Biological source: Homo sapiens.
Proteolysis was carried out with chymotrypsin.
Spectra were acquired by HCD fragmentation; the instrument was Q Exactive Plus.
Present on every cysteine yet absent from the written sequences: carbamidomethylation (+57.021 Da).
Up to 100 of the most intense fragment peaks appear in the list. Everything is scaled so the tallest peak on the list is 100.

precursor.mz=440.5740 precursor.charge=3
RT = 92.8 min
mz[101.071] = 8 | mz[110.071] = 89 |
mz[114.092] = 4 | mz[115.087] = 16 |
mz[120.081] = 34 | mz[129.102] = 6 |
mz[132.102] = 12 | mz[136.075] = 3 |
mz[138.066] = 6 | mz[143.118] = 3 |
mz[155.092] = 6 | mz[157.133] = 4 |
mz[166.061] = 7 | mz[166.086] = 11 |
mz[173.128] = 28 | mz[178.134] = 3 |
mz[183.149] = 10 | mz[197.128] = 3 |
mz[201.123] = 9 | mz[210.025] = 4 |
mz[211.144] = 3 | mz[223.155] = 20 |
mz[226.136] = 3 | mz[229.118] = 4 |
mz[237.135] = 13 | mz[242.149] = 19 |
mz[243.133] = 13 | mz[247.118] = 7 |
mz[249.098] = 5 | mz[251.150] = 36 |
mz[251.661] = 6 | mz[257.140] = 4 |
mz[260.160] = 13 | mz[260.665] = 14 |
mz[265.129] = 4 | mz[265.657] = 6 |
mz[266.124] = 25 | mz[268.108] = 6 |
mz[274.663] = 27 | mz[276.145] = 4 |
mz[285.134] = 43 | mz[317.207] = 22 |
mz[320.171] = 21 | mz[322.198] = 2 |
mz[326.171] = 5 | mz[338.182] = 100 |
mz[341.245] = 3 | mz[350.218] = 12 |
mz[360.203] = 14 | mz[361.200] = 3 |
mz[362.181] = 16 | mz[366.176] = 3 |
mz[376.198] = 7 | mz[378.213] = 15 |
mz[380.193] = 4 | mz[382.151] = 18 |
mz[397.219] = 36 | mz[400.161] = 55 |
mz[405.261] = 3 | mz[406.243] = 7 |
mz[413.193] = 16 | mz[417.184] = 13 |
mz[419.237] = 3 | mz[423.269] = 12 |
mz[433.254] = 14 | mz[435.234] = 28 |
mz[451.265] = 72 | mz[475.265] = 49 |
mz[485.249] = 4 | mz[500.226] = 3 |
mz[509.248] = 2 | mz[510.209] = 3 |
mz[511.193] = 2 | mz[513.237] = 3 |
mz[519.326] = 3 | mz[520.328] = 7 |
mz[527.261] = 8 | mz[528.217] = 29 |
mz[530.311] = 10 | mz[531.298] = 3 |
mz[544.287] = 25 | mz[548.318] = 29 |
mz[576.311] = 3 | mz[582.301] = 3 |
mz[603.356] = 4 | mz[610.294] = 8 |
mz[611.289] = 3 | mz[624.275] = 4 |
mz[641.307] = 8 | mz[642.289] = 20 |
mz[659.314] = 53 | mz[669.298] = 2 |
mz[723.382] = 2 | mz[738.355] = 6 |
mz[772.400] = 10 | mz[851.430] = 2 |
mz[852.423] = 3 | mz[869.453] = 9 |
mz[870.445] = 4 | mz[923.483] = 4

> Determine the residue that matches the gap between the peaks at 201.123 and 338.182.
The distance between the peaks is 137.059, which fits the residue mass of histidine (H), 137.059.

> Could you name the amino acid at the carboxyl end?
L/I, leucine or isoleucine.

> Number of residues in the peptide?
The peptide has 11 residues.

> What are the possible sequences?
  TVHLPLDFHQL	99%

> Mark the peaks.
y1 = 132.102 | y2 = 260.160 | y3 = 397.219 | y4 = 544.287 | y5 = 659.314 | y6 = 772.400 | y7 = 869.453 | y7++ = 435.234 | b2 = 201.123 | b3 = 338.182 | b4 = 451.265 | b4++ = 226.136 | b5 = 548.318 | b5++ = 274.663 | y1-H2O = 114.092 | y2-H2O = 242.149 | y2-NH3 = 243.133 | y3-NH3 = 380.193 | y4-NH3 = 527.261 | y5-H2O = 641.307 | y5-NH3 = 642.289 | y7-NH3 = 852.423 | b3-H2O = 320.171 | b4-H2O = 433.254 | b5-H2O = 530.311 | b5-H2O++ = 265.657 | b6-H2O++ = 322.198 | a2 = 173.128 | a4 = 423.269 | int. LP-CO = 183.149 | int. LP = 211.144 | int. HL-CO = 223.155 | int. LD = 229.118 | int. VH = 237.135 | int. HL = 251.150 | int. FH-CO = 257.140 | int. HQ = 266.124 | int. FH = 285.134 | int. PLD = 326.171 | int. VHL = 350.218 | int. DFH = 400.161 | int. FHQ = 413.193 | int. DFHQ = 528.217 | int. PLDFH = 610.294 | int. PLDFHQ = 738.355 | imm(Q) = 101.071 | imm(H) = 110.071 | imm(F) = 120.081

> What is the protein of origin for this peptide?
RasGAP-activating-like protein 1 (RASAL1, O95294), residues 58 to 68.